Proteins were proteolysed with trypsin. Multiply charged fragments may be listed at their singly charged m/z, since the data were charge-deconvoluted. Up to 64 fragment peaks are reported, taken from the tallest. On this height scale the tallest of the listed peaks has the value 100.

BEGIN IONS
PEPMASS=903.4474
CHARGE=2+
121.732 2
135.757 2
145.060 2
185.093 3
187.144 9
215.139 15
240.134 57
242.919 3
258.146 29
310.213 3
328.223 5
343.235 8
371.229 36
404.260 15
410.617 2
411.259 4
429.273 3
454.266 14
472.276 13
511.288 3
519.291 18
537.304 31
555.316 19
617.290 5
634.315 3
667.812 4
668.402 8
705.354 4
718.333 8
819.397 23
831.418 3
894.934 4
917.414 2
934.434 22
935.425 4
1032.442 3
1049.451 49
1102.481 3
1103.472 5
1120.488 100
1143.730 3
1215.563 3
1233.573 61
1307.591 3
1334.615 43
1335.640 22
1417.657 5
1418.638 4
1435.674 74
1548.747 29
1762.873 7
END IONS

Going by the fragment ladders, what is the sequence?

Neutral precursor mass: 1804.880 Da, from m/z 903.4474 at charge 2+.

Reading the y ions from the C-terminus, with water plus a proton (19.018) as the start:
y? 404.260: +385.242 = an unread stretch
y? 519.291: +115.031 = D
y? 634.315: +115.024 = D
y? 705.354: +71.039 = A
y? 819.397: +114.043 = N
y? 934.434: +115.037 = D
y? 1049.451: +115.017 = D
y? 1120.488: +71.037 = A
y? 1233.573: +113.085 = L/I
y? 1334.615: +101.042 = T
y? 1435.674: +101.059 = T
y? 1548.747: +113.073 = L/I
Last y -> MH+ (whole peptide): 257.14 = possibly E + K, or R + T (order not shown)

b series, reading in from the N-terminus, initial value a proton (1.007):
b? 145.060: +144.053 = possibly G + S (order not shown)
b? 258.146: +113.086 = L/I
b? 371.229: +113.083 = L/I
b? 472.276: +101.047 = T

Together the steps give {144.053}LLTTLADDNADD{385.242}, with each open stretch written as its mass. Any L could be I.

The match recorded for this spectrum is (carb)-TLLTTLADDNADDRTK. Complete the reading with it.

144.053: (carb)-T, 144.053 by calculation
385.242: RTK, 385.244 by calculation
Its calculated mass is 1804.880 Da, and the precursor gives 1804.880.

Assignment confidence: high
What each peak is:
- 145.060: b1
- 187.144: int(LT-CO)
- 215.139: int(LT)
- 240.134: b2-H2O
- 258.146: b2
- 310.213: int(LLT-H2O)
- 328.223: int(LLT)
- 343.235: a3
- 371.229: b3
- 404.260: y3
- 429.273: int(LLTT)
- 454.266: b4-H2O
- 472.276: b4
- 519.291: y4
- 555.316: b5-H2O
- 617.290: y11++
- 634.315: y5
- 667.812: y12++
- 668.402: b6-H2O
- 705.354: y6
- 718.333: y13++
- 819.397: y7
- 831.418: y15++
- 894.934: prec-NH3++
- 934.434: y8
- 1049.451: y9
- 1102.481: y10-H2O
- 1103.472: y10-NH3
- 1120.488: y10
- 1215.563: y11-H2O
- 1233.573: y11
- 1334.615: y12
- 1417.657: y13-H2O
- 1418.638: y13-NH3
- 1435.674: y13
- 1548.747: y14